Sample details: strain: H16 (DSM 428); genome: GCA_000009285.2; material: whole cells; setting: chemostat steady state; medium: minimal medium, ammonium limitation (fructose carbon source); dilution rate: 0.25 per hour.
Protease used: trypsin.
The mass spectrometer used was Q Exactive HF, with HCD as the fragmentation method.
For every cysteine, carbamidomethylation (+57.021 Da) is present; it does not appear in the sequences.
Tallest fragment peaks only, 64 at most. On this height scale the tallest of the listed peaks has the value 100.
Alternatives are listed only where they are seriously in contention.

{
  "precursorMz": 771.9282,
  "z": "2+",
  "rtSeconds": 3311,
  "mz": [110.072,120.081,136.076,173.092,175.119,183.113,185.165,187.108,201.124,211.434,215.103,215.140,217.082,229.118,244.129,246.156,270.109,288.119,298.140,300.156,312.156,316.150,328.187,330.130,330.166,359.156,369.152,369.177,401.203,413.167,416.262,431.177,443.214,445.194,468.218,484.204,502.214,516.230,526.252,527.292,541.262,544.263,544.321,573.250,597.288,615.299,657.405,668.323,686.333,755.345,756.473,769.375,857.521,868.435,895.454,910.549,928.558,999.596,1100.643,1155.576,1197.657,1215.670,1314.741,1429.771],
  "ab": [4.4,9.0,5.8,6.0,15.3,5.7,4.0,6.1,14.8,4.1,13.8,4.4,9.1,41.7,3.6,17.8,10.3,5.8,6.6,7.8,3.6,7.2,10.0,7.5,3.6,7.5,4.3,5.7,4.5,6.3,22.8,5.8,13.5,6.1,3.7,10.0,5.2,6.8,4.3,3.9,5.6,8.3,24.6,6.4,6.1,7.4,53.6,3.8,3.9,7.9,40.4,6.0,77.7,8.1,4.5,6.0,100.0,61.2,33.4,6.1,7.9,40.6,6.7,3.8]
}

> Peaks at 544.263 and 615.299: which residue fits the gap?
Subtraction gives 71.036, which matches the residue mass of alanine (A) (71.037).

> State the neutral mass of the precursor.
First m/z − 1.00728, then × 2: 1541.842 Da.

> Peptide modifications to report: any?
None.

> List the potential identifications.
* LDVDTAATVIQGIAR | very strong

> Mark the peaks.
- y9, 928.558
- y8, 857.521
- y10, 999.596
- y6, 657.405
- b2, 229.118
- y12, 1215.670
- y7, 756.473
- y11, 1100.643
- y5, 544.321
- y4, 416.262
- y2, 246.156
- y1, 175.119
- a2, 201.124
- int. DV, 215.103
- b4, 443.214
- int. DTA-H2O, 270.109
- b3, 328.187
- int. DT, 217.082
- b5, 544.263
- b9-H2O, 868.435
- y12-H2O, 1197.657
- int. DVD, 330.130
- int. DTAA, 359.156
- b6, 615.299
- int. VDT, 316.150
- y13, 1314.741
- int. VDT-H2O, 298.140
- int. DV-CO, 187.108
- b6-H2O, 597.288
- y9-H2O, 910.549
- b8-H2O, 769.375
- int. TA, 173.092
- int. DVDT, 431.177
- int. DTA, 288.119
- b5-H2O, 526.252
- y5-NH3, 527.292
- b7, 686.333
- y14, 1429.771
- b7-H2O, 668.323
- int. TAA, 244.129